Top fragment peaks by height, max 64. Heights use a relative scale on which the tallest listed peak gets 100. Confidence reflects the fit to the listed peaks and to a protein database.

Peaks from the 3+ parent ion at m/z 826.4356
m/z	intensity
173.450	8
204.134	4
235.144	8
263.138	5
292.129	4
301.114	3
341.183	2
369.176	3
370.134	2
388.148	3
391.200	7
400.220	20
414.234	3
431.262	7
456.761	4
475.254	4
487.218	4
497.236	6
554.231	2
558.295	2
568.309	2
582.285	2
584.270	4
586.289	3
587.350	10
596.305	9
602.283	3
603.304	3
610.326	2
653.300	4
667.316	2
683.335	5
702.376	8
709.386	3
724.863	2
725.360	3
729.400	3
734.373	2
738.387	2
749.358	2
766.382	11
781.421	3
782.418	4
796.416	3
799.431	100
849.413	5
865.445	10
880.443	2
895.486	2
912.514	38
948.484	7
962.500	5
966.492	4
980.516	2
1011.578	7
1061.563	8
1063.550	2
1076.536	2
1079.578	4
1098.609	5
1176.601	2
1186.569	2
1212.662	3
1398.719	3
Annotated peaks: y2 (204.134), y4 (431.262), y6 (587.350), y7 (702.376), y8 (799.431), y8^2+ (400.220), y9 (912.514), y9^2+ (456.761), y10 (1011.578), y11 (1098.609), y12 (1212.662), y14 (1398.719), b2 (263.138), b3 (391.200), b5 (653.300), b6 (766.382), b7 (865.445), b8 (966.492), b9 (1079.578), y4-NH3 (414.234), y8-H2O (781.421), y9-NH3 (895.486), b6-NH3 (749.358), b8-H2O (948.484), b9-H2O (1061.563), a2 (235.144), a6 (738.387), int YQ (292.129), int GEN (301.114), int PDGV (369.176), int GENS (388.148), int FDLV (475.254), int PDGVQ (497.236), int PDGVQV (596.305)
ID: VYQFDLVTIGENSVIPDGVQVGK
ID confidence: 99%
Elemental formula: C112H177N27O36; Cleavages seen: 16 of 22; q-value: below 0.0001; Taxon: [Clostridium] asparagiforme; Residues the ladder does not order: V1-Y2, F4-D5, G10-E11, G18-V19, Q20-V21, G22-K23

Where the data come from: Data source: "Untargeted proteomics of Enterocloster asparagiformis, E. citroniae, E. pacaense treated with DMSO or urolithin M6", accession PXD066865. Sample conditions: material: cell lysate; treatment: vehicle (DMSO); time: 4 h. Proteins were digested with trypsin. Instrument: Orbitrap Fusion.